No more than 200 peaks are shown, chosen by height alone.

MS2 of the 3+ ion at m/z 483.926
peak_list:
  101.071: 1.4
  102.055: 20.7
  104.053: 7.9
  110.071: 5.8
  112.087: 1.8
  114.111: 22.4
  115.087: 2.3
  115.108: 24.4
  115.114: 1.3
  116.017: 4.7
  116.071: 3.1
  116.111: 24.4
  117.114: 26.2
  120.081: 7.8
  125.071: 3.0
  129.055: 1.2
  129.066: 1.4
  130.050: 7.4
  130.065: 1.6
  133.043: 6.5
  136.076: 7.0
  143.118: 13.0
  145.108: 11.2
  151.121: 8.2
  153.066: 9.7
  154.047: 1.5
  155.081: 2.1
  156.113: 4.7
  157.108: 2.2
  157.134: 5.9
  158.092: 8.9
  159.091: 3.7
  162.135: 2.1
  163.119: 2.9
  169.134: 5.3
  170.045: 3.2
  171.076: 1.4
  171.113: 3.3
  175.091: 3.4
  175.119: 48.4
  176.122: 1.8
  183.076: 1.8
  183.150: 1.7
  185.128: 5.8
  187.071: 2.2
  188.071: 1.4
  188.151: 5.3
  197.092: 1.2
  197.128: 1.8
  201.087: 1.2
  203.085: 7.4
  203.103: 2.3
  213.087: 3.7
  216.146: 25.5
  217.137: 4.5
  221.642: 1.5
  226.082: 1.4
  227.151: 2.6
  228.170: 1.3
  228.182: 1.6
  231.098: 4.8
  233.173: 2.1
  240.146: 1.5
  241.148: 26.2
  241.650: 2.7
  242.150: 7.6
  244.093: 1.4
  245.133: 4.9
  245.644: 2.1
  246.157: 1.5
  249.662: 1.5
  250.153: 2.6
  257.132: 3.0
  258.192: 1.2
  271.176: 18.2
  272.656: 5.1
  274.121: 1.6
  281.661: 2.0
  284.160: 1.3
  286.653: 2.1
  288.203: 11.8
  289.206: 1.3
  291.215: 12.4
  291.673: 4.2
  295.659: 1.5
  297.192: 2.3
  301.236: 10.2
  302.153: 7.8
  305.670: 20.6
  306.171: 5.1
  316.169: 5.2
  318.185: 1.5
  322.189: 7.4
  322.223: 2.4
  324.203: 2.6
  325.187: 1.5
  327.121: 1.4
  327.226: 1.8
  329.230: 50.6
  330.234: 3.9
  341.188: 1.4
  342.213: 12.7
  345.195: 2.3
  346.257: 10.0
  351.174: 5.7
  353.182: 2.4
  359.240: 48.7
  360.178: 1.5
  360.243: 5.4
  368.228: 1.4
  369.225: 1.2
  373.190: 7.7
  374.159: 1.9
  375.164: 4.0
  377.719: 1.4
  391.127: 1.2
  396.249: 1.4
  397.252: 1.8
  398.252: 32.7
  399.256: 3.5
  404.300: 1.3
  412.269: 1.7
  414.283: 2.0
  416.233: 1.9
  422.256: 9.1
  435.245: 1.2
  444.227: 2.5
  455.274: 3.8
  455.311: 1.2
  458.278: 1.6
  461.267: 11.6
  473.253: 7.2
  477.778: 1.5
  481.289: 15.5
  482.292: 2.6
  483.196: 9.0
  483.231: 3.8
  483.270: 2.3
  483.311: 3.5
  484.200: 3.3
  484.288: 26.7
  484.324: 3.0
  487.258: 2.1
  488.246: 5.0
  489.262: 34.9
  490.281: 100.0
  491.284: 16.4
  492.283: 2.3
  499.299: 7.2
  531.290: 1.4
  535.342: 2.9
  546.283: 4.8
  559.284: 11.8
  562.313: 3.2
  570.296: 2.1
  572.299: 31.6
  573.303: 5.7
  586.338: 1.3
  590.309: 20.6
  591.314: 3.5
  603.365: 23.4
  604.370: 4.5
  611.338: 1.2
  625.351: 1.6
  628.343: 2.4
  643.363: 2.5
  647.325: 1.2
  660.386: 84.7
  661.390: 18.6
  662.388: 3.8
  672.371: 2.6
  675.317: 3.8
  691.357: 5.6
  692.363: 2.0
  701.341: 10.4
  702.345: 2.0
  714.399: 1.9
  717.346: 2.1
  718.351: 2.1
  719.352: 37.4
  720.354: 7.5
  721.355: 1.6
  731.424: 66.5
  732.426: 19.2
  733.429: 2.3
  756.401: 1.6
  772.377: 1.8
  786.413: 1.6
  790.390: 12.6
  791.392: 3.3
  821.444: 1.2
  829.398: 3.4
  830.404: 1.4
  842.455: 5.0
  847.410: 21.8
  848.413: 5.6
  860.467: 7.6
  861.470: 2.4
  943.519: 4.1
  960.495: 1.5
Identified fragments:
int. AG-CO: 101.071
E immonium: 102.055
M immonium: 104.053
R-NH3 immonium: 112.087
tag reporter: 114.111
tag reporter: 115.108
tag reporter: 115.114
tag reporter: 116.111
tag reporter: 117.114
int. AG: 129.066
C(cam) immonium: 133.043
int. GL-CO: 143.118
cleaved tag: 145.108
y1-H2O: 157.108
int. AL-CO: 157.134
y1-NH3: 158.092
int. GL: 171.113
int. MA-CO: 175.091
y1: 175.119
y1 iso1: 176.122
int. EA-H2O: 183.076
int. AL: 185.128
a1: 188.151
int. EA: 201.087
int. MA: 203.085
int. TE-CO: 203.103
int. TE-H2O: 213.087
b1: 216.146
int. LM-CO: 217.137
int. TE: 231.098
int. AGL: 242.150
int. LM: 245.133
y4(2+): 245.644
y2-NH3: 271.176
int. IC(cam): 274.121
y2: 288.203
y2 iso1: 289.206
a2: 301.236
int. GLM: 302.153
int. LMA: 316.169
b2: 329.230
b2 iso1: 330.234
y3-NH3: 342.213
y3: 359.240
y3 iso1: 360.243
int. AGLM: 373.190
int. C(cam)TE: 391.127
a3: 461.267
y4-NH3: 473.253
b3: 489.262
y4: 490.281
y4 iso1: 491.284
y4 iso2: 492.283
a4: 562.313
b4-H2O: 572.299
b4-H2O iso1: 573.303
y5-NH3: 586.338
b4: 590.309
b4 iso1: 591.314
y5: 603.365
y5 iso1: 604.370
y6-NH3: 643.363
y6: 660.386
y6 iso1: 661.390
y6 iso2: 662.388
a5: 691.357
a5 iso1: 692.363
b5-H2O: 701.341
b5-H2O iso1: 702.345
y7-NH3: 714.399
b5: 719.352
b5 iso1: 720.354
b5 iso2: 721.355
y7: 731.424
y7 iso1: 732.426
y7 iso2: 733.429
b6-H2O: 772.377
b6: 790.390
b6 iso1: 791.392
b7-H2O: 829.398
b7-H2O iso1: 830.404
y8-H2O: 842.455
b7: 847.410
b7 iso1: 848.413
y8: 860.467
y8 iso1: 861.470
b8: 960.495
Suggested sequence: (itraq4)-AIC(cam)TEAGLMALR
P(correct): 99%
Mods: an iTRAQ 4-plex tag on the N-terminus and carbamidomethylation on C3 | Bonds covered: 11 of 11 | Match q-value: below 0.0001 | Protein match: 26S proteasome regulatory subunit 4 (Psmc1, P62192) | Order taken from the database: none

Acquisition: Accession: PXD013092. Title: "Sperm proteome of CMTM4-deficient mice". Biological source: Mus musculus. Conditions of this sample: material: sperm; itraq mix: Cmtm4 knockout and wild type. Digestion was done with trypsin. The peptides were measured on Q Exactive.